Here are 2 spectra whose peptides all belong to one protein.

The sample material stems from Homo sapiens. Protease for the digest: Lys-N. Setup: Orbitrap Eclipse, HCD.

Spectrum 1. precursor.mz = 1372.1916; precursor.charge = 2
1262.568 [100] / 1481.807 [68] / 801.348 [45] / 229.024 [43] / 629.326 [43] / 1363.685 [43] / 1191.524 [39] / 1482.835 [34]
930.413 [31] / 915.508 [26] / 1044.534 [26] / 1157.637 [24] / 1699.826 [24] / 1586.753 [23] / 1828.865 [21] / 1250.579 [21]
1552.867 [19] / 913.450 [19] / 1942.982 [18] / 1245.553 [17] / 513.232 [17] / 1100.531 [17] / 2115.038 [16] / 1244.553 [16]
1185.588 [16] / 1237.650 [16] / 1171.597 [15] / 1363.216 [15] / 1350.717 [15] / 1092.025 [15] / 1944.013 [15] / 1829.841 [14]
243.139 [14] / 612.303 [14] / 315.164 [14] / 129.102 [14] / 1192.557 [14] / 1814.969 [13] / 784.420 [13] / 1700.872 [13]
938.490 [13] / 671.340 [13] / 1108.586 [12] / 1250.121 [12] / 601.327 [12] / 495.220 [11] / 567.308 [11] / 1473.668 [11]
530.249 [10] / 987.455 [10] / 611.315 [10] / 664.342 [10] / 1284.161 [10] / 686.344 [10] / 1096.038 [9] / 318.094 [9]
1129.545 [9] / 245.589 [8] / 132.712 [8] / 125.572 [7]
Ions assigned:
315.164 b3
513.232 b5-NH3
530.249 b5
567.308 PNILE internal
601.327 a6
611.315 b6-H2O
612.303 b6-NH3
629.326 b6
686.344 b7
915.508 y8
930.413 b9
987.455 b10
1092.025 b21-NH3²⁺
1100.531 b21²⁺
1157.637 y10
1185.588 b23²⁺
1191.524 b12
1244.553 b13-H2O
1245.553 b13-NH3
1250.121 b24²⁺
1262.568 b13
1363.685 parent-NH3²⁺
1473.668 b15
1481.807 y13
1552.867 y14
1586.753 b16
1699.826 b17
1828.865 b18
1942.982 y18
2115.038 y20
Match: KDATNVGDEGGFAPNILENKEGLELL
Certainty: almost certain

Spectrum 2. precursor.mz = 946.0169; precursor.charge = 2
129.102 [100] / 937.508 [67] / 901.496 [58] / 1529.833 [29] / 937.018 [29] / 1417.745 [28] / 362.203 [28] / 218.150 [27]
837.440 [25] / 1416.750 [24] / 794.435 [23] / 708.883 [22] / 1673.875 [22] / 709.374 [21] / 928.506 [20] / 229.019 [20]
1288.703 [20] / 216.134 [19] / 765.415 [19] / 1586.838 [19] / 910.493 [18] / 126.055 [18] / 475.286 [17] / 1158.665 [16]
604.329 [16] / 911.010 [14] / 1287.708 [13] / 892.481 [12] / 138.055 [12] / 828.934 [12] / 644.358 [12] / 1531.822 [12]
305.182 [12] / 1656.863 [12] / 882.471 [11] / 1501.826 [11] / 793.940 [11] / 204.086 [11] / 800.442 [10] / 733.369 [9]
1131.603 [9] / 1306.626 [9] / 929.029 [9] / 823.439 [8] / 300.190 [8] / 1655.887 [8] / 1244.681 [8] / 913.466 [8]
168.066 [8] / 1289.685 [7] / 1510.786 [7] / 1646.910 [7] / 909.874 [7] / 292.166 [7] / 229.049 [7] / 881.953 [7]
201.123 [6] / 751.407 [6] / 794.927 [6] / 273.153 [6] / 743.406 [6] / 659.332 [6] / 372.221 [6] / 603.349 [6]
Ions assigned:
201.123 y2-NH3
216.134 SK internal
218.150 y2
273.153 GSK internal
292.166 b2
305.182 y3
362.203 y4
475.286 y5
604.329 y6
644.358 b10²⁺
708.883 b11²⁺
733.369 y7
743.406 y13²⁺
765.415 b12²⁺
793.940 b13²⁺
800.442 y14²⁺
828.934 b14-NH3²⁺
837.440 b14²⁺
892.481 b15-H2O²⁺
901.496 b15²⁺
937.018 parent-H2O²⁺
937.508 parent-NH3²⁺
1131.603 y10
1158.665 b9
1244.681 y11
1287.708 b10
1288.703 b10 M+1
1416.750 b11
1417.745 b11 M+1
1529.833 b12
1586.838 b13
1655.887 b14-H2O
1656.863 b14-NH3
1673.875 b14
Match: KYNQLLRIEEELGSKA
Certainty: almost certain

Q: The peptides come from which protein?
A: Alpha-enolase (ENO1, P06733).

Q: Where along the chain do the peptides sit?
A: KDATNVGDEGGFAPNILENKEGLELL (202-227), KYNQLLRIEEELGSKA (406-421).

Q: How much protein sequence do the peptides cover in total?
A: Sequence coverage: 42/434 residues, 10%.